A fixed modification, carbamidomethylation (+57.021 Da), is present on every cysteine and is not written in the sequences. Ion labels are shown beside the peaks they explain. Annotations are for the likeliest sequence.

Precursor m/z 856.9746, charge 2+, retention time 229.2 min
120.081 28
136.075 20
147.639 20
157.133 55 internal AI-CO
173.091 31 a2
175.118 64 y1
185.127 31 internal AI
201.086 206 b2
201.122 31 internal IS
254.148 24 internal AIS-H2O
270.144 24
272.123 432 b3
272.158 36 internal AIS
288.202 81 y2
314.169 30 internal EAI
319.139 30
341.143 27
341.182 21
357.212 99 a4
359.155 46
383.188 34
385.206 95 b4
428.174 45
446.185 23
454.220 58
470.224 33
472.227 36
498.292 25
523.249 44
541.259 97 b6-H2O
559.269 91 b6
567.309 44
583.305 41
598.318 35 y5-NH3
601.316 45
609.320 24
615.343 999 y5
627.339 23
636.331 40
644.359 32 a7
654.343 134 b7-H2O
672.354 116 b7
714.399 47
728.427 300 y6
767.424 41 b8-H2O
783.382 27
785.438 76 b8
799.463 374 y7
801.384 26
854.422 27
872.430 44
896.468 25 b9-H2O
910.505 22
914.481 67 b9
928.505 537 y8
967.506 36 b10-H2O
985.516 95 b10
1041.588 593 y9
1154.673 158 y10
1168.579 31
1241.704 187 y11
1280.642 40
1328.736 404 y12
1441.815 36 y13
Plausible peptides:
#1 AEAISSLLEAIPTELR: 99%
Elemental formula: C75H129N19O26; Error: -0.6 ppm; Matched intensity: 85%; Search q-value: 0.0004; Precursor neutral mass: 1711.935 Da; Residues whose order the peaks leave open: A1-E2, P12-E14

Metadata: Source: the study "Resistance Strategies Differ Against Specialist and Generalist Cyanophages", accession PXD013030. Recorded for this sample: organism: Synechococcus; treatment: cyanophage infection. Digestion: trypsin. The fragmentation method was HCD, and the measurements were made on Q Exactive.